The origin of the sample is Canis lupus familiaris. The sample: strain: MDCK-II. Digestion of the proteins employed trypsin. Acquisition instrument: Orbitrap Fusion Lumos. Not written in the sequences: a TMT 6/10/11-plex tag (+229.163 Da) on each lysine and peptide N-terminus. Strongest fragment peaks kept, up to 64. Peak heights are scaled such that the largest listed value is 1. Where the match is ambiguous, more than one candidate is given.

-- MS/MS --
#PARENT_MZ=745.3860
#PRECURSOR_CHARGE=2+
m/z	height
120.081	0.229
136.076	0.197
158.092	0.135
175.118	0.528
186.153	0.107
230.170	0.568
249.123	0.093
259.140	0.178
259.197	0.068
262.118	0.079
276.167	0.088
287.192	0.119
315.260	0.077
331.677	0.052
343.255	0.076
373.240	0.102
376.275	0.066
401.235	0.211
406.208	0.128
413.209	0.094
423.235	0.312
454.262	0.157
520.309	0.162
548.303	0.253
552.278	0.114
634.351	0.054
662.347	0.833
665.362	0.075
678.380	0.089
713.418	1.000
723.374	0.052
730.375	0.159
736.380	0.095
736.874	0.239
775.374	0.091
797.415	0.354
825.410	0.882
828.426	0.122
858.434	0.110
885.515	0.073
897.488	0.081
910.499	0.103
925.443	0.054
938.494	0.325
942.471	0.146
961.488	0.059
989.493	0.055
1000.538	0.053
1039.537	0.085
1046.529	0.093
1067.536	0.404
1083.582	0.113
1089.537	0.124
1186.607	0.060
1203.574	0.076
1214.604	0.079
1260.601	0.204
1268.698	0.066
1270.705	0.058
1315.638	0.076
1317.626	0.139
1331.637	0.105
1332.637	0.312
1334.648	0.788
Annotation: y(1) at 175.118; y(2) at 276.167; y(3) at 423.235; y(4) at 552.278; y(5) at 665.362; y(6) at 828.426; y(7) at 942.471; y(8) at 1089.537; y(9) at 1203.574; b(1) at 287.192; b(2) at 401.235; b(3) at 548.303; b(4) at 662.347; b(5) at 825.410; b(6) at 938.494; b(7) at 1067.536; b(8) at 1214.604; y(1)-NH3 at 158.092; y(2)-NH3 at 259.140; y(3)-NH3 at 406.208; y(7)-NH3 at 925.443; a(1) at 259.197; a(2) at 373.240; a(3) at 520.309; a(4) at 634.351; a(5) at 797.415; a(6) at 910.499; a(7) at 1039.537; a(8) at 1186.607; prec-H2O++ at 736.380; prec-NH3++ at 736.874; int. FT at 249.123; int. NF at 262.118; imm F at 120.081; imm Y at 136.076; cleaved tag at 230.170
Top hit: GNFNYIEFTR, high, 99%
Precursor mass error: +0.7 ppm | Explained intensity: 64% | Backbone bonds with an ion: 9 of 9 | Measured neutral mass: 1488.757 Da | Order not shown by the fragments: none